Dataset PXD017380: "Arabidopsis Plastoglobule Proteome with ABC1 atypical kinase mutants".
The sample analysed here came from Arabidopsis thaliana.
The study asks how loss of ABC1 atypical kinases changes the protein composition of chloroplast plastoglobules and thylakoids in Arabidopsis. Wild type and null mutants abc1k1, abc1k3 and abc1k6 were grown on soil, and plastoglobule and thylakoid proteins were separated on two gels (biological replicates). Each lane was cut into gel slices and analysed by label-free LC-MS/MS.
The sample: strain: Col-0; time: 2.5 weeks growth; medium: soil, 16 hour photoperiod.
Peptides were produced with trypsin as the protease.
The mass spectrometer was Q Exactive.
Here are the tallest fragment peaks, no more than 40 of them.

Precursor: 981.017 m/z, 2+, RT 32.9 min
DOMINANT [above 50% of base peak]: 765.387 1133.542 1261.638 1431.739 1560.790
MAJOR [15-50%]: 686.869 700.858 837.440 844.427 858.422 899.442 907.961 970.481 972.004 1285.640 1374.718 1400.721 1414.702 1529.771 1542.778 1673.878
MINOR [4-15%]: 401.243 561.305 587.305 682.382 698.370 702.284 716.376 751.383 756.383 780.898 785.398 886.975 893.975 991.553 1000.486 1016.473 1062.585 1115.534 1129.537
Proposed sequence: STVLEGLKYANSHEWVK, probability 99%
Formula: C89H137N23O27; Monoisotopic mass: 1960.0054 Da; Cleavages seen: 15 of 16; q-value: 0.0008; Protein: Glycine cleavage system H protein 1, mitochondrial (GDH1, P25855); Protein positions: 35-51; Taxon: Arabidopsis thaliana; Precursor neutral mass: 1960.019 Da; Peptide ends: one end was not made by the enzyme; Order taken from the database: S1-T2
Interpreted peaks: y12 at 1431.739, b14++ at 765.387, y9 at 1133.542, y13 at 1560.790, y10 at 1261.638, b14 at 1529.771, y14 at 1673.878, y8 at 970.481, precursor-H2O++ at 972.004, b16++ at 907.961, b15++ at 858.422, y14++ at 837.440, y7 at 899.442, y13-H2O at 1542.778, y12-NH3 at 1414.702, b13 at 1400.721, y11 at 1374.718, b13++ at 700.858, y9-H2O at 1115.534, y4 at 561.305, y15++ at 886.975, y12++ at 716.376, b6 at 587.305, y5 at 698.370, b4 at 401.243, b10 at 1062.585, b14-H2O++ at 756.383, b7-H2O at 682.382, y6 at 785.398, y13++ at 780.898, b9 at 991.553